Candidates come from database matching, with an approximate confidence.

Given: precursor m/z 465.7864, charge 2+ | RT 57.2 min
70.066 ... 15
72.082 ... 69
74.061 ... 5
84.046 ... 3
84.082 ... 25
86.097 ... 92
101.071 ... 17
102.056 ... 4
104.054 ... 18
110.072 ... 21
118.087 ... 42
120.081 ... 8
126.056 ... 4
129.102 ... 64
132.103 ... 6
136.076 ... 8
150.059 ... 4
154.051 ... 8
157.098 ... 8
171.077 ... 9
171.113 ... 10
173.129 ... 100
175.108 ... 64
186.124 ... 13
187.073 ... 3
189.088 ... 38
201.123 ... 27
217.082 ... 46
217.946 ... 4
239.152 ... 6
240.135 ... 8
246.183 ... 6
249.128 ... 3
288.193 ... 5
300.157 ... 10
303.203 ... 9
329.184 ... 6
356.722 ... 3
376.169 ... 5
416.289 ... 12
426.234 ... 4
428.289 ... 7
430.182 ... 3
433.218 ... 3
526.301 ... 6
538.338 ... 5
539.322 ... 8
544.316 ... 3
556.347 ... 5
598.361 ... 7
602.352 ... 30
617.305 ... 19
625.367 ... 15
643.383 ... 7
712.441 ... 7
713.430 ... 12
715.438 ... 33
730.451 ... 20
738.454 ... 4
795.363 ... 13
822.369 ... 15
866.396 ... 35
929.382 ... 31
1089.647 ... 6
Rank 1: SLQKSVLGV [99%]
Modifications: none
Calculated monoisotopic mass: 929.5546 Da
Explained intensity: 50%
Protein: Sulfate transporter (SLC26A2, P50443)
Location: 477-485
Species: Homo sapiens
Measured neutral mass: 929.558 Da
Assignments:
- 72.082: immonium V
- 84.046: immonium Q-NH3
- 84.082: immonium K-NH3
- 86.097: immonium L/I
- 101.071: immonium Q
- 118.087: y1
- 157.098: y2-H2O
- 171.113: internal-LG
- 173.129: a2
- 175.108: y2
- 201.123: b2
- 288.193: y3
- 329.184: b3
- 356.722: y7-H2O^2
- 428.289: internal-KSVL
- 526.301: b5-H2O
- 544.316: b5
- 625.367: b6-H2O
- 643.383: b6
- 712.441: y7-H2O
- 713.430: y7-NH3
- 730.451: y7
- 738.454: b7-H2O
Likely also present: SELGELGKV, 2+, precursor 466.26. Ions: b2 217.082, y2 246.183, y3 303.203, y4 416.289, y6 602.352, y7 715.438

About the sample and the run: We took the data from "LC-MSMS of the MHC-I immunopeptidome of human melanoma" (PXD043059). The sample was taken from Homo sapiens. Conditions of this sample: extract: MHC class I immunoprecipitated peptides. Enzyme: none (no digestion step). Instrument for these spectra: orbitrap.